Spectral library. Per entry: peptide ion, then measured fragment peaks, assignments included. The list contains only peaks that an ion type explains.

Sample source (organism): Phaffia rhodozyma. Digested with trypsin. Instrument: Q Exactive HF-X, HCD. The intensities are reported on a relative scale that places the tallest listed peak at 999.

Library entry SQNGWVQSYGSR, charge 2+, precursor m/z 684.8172
136.076 <208> = Imm-Y,
175.119 <332> = y(1)+,
198.087 <364> = b(2)-H2O+,
216.098 <999> = b(2)+,
312.130 <215> = b(3)-H2O+,
330.139 <136> = b(3)+,
369.152 <133> = b(4)-H2O+,
569.269 <149> = y(5)+,
697.328 <289> = y(6)+,
796.395 <265> = y(7)+,
1039.497 <163> = y(9)+,
1153.536 <257> = y(10)+
Certainty: 99%

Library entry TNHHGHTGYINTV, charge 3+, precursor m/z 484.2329
110.072 <741> = Imm-H,
118.086 <430> = y(1)+,
136.076 <267> = Imm-Y,
188.103 <79> = a(2)+,
198.087 <107> = b(2)-H2O+,
201.123 <148> = y(2)-H2O+,
216.098 <187> = b(2)+,
219.134 <302> = y(2)+,
315.167 <186> = y(3)-H2O+,
322.140 <94> = internal TGY,
353.156 <152> = b(3)+,
412.680 <190> = b(8)-H2O++,
413.177 <107> = b(8)-NH3++,
421.686 <343> = b(8)++,
494.211 <418> = b(9)-H2O++,
494.707 <172> = b(9)-NH3++,
503.218 <999> = b(9)++,
550.755 <100> = b(10)-H2O++,
559.760 <261> = b(10)++,
607.775 <92> = b(11)-H2O++,
608.273 <125> = b(11)-NH3++,
616.781 <230> = b(11)++,
684.294 <79> = b(6)+,
1005.429 <155> = b(9)+
Certainty: 99%